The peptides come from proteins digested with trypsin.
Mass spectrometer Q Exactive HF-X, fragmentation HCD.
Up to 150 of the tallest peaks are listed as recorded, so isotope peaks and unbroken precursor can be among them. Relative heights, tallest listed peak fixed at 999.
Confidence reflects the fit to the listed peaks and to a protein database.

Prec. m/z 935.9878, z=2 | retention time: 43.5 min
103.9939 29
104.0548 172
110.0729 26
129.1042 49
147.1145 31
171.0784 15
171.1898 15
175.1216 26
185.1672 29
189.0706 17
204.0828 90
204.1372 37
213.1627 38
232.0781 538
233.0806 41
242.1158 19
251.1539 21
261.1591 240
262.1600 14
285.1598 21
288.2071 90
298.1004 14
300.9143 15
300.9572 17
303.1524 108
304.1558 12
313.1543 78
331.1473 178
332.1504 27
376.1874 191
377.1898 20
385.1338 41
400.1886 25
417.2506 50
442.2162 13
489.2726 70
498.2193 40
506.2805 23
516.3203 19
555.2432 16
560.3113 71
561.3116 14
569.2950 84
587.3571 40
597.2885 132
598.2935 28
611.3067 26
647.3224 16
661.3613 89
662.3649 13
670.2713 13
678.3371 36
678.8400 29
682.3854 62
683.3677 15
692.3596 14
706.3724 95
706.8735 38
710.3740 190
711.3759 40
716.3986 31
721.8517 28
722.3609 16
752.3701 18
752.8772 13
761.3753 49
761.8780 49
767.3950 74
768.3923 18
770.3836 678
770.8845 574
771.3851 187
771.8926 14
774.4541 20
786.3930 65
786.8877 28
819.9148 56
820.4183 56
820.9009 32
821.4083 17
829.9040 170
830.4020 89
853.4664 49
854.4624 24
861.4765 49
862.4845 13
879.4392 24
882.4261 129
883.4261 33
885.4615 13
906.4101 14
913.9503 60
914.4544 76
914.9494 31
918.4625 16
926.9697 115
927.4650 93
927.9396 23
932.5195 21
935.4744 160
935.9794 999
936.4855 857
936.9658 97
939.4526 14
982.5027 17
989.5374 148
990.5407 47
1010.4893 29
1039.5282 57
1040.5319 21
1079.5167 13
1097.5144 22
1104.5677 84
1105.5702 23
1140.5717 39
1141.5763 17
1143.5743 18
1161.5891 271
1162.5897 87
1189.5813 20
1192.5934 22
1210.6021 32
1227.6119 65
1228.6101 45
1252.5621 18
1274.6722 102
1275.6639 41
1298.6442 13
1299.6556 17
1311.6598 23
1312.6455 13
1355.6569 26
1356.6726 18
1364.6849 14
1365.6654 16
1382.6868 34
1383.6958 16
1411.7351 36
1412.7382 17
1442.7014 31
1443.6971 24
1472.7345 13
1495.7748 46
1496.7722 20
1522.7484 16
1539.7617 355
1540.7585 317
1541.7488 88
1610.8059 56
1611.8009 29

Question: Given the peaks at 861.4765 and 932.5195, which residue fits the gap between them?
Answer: The step is 71.0430; alanine (A) has residue mass 71.0371 and matches it.

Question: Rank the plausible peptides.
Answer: LVSC[+57.0215]HLGN[+0.9840]GASITAIDGGK
Match confidence: 0.99

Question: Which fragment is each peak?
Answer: 110.0729: immonium H | 129.1042: y1-H2O | 147.1145: y1 | 185.1672: a2 | 204.1372: y2 | 213.1627: b2 | 251.1539: HL internal | 261.1591: y3 | 262.1600: y3 isotope | 298.1004: C[+57.0215]H internal | 376.1874: y4 | 377.1898: y4 isotope | 385.1338: SC[+57.0215]H internal | 442.2162: b4-H2O | 489.2726: y5 | 498.2193: SC[+57.0215]HL internal | 560.3113: y6 | 561.3116: y6 isotope | 569.2950: a5 | 597.2885: b5 | 598.2935: b5 isotope | 647.3224: b13-H2O++ | 661.3613: y7 | 662.3649: y7 isotope | 692.3596: b6-H2O | 706.3724: y15++ | 706.8735: y15++ isotope | 710.3740: b6 | 711.3759: b6 isotope | 767.3950: b7 | 768.3923: b7 isotope | 786.3930: y16++ | 786.8877: y16++ isotope | 820.9009: y17-H2O++ | 821.4083: y17-H2O++ isotope | 829.9040: y17++ | 830.4020: y17++ isotope | 861.4765: y9 | 862.4845: y9 isotope | 879.4392: y18++ | 882.4261: b8 | 883.4261: b8 isotope | 926.9697: parent-H2O++ | 927.4650: parent-H2O++ isotope | 932.5195: y10 | 935.9794: parent++ | 936.4855: parent++ isotope | 939.4526: b9 | 989.5374: y11 | 990.5407: y11 isotope | 1010.4893: b10 | 1079.5167: b11-H2O | 1097.5144: b11 | 1104.5677: y12 | 1105.5702: y12 isotope | 1143.5743: y13-H2O | 1161.5891: y13 | 1162.5897: y13 isotope | 1192.5934: b12-H2O | 1210.6021: b12 | 1274.6722: y14 | 1311.6598: b13 | 1364.6849: b14-H2O | 1365.6654: b14-NH3 | 1382.6868: b14 | 1383.6958: b14 isotope | 1411.7351: y15 | 1412.7382: y15 isotope | 1495.7748: b15 | 1496.7722: b15 isotope | 1610.8059: b16 | 1611.8009: b16 isotope

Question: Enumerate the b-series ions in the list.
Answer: b2, b5, b6, b7, b8, b9, b10, b11, b12, b13, b14, b15 and b16.

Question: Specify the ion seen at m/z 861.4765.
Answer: The peak at m/z 861.4765 comes from y9, that is, the last 9 residues (SITAIDGGK), charge 1+.

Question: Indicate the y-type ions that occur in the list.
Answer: y1, y2, y3, y4, y5, y6, y7, y9, y10, y11, y12, y13, y14, y15, y16, y17 and y18.

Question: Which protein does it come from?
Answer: Acetate kinase (ackA, A0AAW9K028, Carnobacterium maltaromaticum), residues 203 to 221.